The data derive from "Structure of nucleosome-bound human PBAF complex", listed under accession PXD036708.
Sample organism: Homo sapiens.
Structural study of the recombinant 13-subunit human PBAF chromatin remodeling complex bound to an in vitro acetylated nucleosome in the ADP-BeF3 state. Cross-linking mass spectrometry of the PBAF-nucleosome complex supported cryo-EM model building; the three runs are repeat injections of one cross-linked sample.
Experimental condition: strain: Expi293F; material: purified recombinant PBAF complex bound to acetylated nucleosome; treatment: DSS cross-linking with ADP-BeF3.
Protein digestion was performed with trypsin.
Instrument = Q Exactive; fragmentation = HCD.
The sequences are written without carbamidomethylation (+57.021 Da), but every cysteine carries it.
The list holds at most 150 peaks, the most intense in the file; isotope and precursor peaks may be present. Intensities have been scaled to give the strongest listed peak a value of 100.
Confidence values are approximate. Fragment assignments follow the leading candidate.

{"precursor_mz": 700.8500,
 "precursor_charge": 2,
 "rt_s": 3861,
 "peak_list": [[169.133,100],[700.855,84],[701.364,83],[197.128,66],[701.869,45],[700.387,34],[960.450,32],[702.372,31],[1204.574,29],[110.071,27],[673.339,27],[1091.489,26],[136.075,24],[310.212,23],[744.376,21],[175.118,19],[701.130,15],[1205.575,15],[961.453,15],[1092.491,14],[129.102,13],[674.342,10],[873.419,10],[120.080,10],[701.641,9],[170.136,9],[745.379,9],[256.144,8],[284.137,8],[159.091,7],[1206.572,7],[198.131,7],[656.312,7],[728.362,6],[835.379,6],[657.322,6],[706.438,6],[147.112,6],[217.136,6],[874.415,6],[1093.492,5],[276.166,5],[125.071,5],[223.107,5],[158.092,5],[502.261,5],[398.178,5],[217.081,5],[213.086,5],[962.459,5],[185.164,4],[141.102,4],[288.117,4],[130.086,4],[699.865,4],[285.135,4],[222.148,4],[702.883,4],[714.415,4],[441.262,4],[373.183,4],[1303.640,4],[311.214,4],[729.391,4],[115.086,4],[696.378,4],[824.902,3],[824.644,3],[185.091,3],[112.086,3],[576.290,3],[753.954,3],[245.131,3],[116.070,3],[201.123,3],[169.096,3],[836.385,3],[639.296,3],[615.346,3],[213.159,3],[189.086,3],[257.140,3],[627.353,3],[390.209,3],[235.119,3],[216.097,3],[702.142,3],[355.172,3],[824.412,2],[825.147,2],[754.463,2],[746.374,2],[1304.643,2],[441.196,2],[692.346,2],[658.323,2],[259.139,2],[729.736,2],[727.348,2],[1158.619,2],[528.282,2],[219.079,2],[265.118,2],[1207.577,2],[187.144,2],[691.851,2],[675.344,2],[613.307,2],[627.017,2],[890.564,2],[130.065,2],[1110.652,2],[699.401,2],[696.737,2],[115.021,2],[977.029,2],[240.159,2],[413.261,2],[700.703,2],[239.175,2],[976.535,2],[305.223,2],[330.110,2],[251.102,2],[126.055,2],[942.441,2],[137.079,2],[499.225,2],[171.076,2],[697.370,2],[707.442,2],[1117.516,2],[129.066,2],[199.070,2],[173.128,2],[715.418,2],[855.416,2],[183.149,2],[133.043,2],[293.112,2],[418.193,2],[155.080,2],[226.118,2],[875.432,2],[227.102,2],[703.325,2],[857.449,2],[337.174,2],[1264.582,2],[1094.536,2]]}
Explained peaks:
112.09 imm(R-NH3)
141.10 int(AP-CO)
158.09 y1-NH3
159.09 imm(W)
169.10 int(AP)
169.13 a2
170.14 a2 13C
175.12 y1
185.16 int(VL-CO)
189.09 int(SE-CO)
197.13 b2
198.13 b2 13C
199.07 int(SE-H2O)
213.16 int(VL)
216.10 int(NT)
217.08 int(SE)
217.14 int(LM-CO)
219.08 int(MS)
245.13 int(LM)
256.14 int(PW-CO)
259.14 y2-NH3
276.17 y2
284.14 int(PW)
288.12 int(SEA)
310.21 b3
311.21 b3 13C
373.18 y3-NH3
390.21 y3
398.18 int(PWN)
499.23 int(PWNT)
528.28 b5
576.29 y4
656.31 y5-NH3
673.34 y5
674.34 y5 13C
675.34 y5 13C2
691.85 precursor-H2O 2+
700.86 precursor 2+
727.35 y6-NH3
728.36 b7
744.38 y6
745.38 y6 13C
855.42 y7-H2O
873.42 y7
874.42 y7 13C
942.44 y8-H2O
960.45 y8
961.45 y8 13C
962.46 y8 13C2
1091.49 y9
1092.49 y9 13C
1093.49 y9 13C2
1204.57 y10
1205.58 y10 13C
1206.57 y10 13C2
1207.58 y10 13C3
1303.64 y11
1304.64 y11 13C
ID: PVLMSEAPWNTR
Chance of being right: 99%
Mods: none | Elemental formula: C62H97N17O18S | Monoisotopic mass: 1399.6918 Da | Mass error: -4.5 ppm | Share of listed intensity explained: 57% | Backbone bonds with an ion: 11 of 11 | Observed mass: 1399.685 Da | Peptide ends: one end was not made by the enzyme | Order not fixed by the main ion series: none